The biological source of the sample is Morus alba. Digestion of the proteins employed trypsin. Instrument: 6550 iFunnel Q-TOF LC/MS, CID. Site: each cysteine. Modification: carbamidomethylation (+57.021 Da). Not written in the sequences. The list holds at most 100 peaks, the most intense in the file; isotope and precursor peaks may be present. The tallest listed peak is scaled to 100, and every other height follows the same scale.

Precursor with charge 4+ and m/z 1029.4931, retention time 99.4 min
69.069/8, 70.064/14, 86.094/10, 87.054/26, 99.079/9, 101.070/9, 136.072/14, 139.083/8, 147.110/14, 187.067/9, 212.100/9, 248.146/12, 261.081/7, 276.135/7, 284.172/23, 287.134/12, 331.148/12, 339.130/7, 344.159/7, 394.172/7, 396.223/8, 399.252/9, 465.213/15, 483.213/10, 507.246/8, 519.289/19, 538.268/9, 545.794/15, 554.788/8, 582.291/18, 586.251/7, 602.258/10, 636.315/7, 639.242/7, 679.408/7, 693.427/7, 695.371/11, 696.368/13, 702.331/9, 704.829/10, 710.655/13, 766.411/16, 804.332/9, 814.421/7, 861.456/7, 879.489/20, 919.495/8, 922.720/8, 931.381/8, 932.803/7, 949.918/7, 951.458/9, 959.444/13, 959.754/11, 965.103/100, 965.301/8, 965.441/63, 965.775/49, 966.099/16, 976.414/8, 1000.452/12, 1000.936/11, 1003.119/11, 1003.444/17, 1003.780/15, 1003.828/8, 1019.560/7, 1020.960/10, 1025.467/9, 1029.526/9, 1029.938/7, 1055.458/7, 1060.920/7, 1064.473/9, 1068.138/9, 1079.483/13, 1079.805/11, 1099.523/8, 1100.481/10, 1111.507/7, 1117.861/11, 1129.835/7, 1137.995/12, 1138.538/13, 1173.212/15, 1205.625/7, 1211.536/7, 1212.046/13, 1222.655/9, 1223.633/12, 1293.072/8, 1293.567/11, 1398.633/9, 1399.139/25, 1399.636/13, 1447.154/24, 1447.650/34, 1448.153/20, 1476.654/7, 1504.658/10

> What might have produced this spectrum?
1. ADGPAAVLAIGTANPPNYFFQTDYPDFYFHITNSDHK, probability 0.99

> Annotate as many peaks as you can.
| m/z | ion |
|---|---|
| 147.110 | y1 |
| 284.172 | y2 |
| 814.421 | y7 |
| 951.458 | y8 |
| 704.829 | y11^2 |
| 949.918 | y15^2 |
| 1000.452 | y16^2 |
| 1064.473 | y17^2 |
| 1137.995 | y18^2 |
| 1211.536 | y19^2 |
| 1293.072 | y20^2 |
| 1398.633 | y22^2 |
| 1447.154 | y23^2 |
| 965.103 | y23^3 |
| 1003.119 | y24^3 |
| 1079.483 | y27^3 |
| 187.067 | b2 |
| 483.213 | b6 |
| 582.291 | b7 |
| 695.371 | b8 |
| 766.411 | b9 |
| 879.489 | b10 |
| 1222.655 | b14 |
| 1055.458 | y17-18^2 |
| 394.172 | b5-18 |
| 465.213 | b6-18 |
| 1019.560 | b12-18 |
| 1205.625 | b14-17 |
| 276.135 | internal FQ |
| 287.134 | internal TAN |
| 344.159 | internal GTAN |
| 70.064 | Imm-P |
| 86.094 | Imm-L/I |
| 87.054 | Imm-N |
| 101.070 | Imm-Q |
| 965.441 | y23^3 iso1 |
| 965.775 | y23^3 iso2 |
| 1212.046 | y19^2 iso1 |
| 1293.567 | y20^2 iso1 |
| 1399.139 | y22^2 iso1 |
| 1399.636 | y22^2 iso2 |
| 1447.650 | y23^2 iso1 |
| 1448.153 | y23^2 iso2 |

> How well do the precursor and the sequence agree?
m/z calculated: 1029.4866. Resulting error: +6.3 ppm.

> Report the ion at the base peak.
It is y23^3 at m/z 965.103: the last 23 residues (PPNYFFQTDYPDFYFHITNSDHK), charge 3+.

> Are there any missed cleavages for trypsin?
No missed sites.